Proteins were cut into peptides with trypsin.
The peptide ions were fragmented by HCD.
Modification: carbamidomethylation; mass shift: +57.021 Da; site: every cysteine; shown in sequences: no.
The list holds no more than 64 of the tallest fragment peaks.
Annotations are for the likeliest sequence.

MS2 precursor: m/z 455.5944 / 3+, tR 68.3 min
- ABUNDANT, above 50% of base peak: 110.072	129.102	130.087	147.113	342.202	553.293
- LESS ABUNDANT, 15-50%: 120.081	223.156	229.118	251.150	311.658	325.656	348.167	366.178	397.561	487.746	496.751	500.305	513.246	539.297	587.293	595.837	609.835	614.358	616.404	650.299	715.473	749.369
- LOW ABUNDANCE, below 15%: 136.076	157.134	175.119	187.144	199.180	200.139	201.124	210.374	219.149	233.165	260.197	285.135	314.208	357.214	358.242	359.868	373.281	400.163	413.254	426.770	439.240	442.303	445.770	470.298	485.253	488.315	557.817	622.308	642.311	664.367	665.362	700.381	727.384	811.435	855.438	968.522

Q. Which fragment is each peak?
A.
110.072  H immonium
120.081  F immonium
129.102  y1-18
130.087  y1-17
147.113  y1
187.144  y3^2
201.124  int LD-28
223.156  a2
229.118  int LD
251.150  b2
260.197  y2
285.135  int FH
325.656  b5^2
342.202  int DLI
348.167  b3-18
357.214  int KDL
358.242  y6^2
366.178  b3
373.281  y3
400.163  int DFH
426.770  y7^2
439.240  b7^2
470.298  y4-18
485.253  a4
487.746  b8-18^2
496.751  b8^2
500.305  y8^2
513.246  b4
553.293  b9^2
557.817  y9^2
609.835  b10^2
614.358  y10^2
616.404  y5
622.308  a5
650.299  b5
715.473  y6
749.369  b6

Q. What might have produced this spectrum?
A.
1) HLDFHVKDLIK 0.99

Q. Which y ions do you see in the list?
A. y1, y2, y3, y5, y6, y7, y8, y9 and y10.